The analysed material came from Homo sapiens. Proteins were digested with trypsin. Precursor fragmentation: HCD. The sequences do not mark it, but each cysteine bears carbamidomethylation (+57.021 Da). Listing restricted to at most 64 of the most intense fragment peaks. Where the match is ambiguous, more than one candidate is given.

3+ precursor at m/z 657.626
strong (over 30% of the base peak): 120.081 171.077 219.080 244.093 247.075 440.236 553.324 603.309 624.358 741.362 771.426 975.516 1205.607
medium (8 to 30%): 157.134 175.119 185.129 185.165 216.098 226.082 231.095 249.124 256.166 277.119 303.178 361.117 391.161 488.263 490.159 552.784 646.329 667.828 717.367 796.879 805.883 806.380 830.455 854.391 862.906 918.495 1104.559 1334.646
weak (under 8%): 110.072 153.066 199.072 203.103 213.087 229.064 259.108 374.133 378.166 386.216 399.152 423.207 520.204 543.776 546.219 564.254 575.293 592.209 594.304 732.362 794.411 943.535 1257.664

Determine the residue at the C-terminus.
That is arginine (R).

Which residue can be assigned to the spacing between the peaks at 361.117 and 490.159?
Between the peaks lies a gap of 129.042, matching glutamate (E), for which the residue mass is 129.043.

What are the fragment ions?
- y1, 175.119
- y2, 303.178
- y3, 440.236
- y4, 553.324
- y5, 624.358
- y6, 771.426
- y6^2+, 386.216
- y7, 918.495
- y8, 975.516
- y8^2+, 488.263
- y9, 1104.559
- y9^2+, 552.784
- y10, 1205.607
- y10^2+, 603.309
- y11, 1334.646
- y11^2+, 667.828
- y12^2+, 741.362
- y13^2+, 805.883
- y14^2+, 862.906
- b2, 247.075
- b3, 361.117
- b4, 490.159
- y3-NH3, 423.207
- y9-H2O^2+, 543.776
- y10-H2O^2+, 594.304
- y12-H2O^2+, 732.362
- y13-H2O^2+, 796.879
- y14-NH3^2+, 854.391
- b2-H2O, 229.064
- a2, 219.080
- internal AL-CO, 157.134
- internal AL, 185.129
- internal NE-CO, 216.098
- internal NE-H2O, 226.082
- internal NE, 244.093
- internal EF-CO, 249.124
- internal EF-H2O, 259.108
- internal EF, 277.119
- internal FET, 378.166
- internal NEF, 391.161
- internal NEFE, 520.204
- Imm-H, 110.072
- Imm-F, 120.081
- y13^2+ isotope, 806.380

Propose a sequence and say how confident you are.
DMNEFETEGFFALHQR (confidence 99%)